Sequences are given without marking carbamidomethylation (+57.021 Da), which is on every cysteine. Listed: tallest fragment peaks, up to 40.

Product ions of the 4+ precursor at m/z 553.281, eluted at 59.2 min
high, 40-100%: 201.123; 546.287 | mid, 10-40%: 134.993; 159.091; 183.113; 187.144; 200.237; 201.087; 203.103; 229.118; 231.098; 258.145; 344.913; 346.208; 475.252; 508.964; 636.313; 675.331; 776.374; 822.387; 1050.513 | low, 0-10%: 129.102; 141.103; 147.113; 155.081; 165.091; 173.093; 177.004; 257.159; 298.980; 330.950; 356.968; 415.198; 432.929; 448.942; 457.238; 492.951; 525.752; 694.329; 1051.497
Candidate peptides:
1. DLWIHEQQVATLTEAEAQK (prob. 0.99)
Modified residues: none | Elemental formula: C97H152N26O33 | Share of listed intensity explained: 66% | Cleavages seen: 9 of 18 | Protein's organism: Homo sapiens | Precursor neutral mass: 2209.095 Da | Order not shown by the fragments: D1-L2, I4-Q8, V9-L12, A17-Q18
Assigned peaks:
a2 201.123
y5 546.287
immonium W 159.091
y6 675.331
y7 776.374
y3 346.208
b2 229.118
y4 475.252
b8 1050.513
int. TE 231.098
int. EA 201.087
y2-NH3 258.145
int. TE-CO 203.103
int. AT-H2O 155.081
y1-H2O 129.102
b8^2 525.752
y2-H2O 257.159
y1 147.113
y4-H2O 457.238
b3 415.198
int. AT 173.093

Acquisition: Species: Homo sapiens. Enzymatic digestion was performed using trypsin. MS/MS fragmentation: HCD.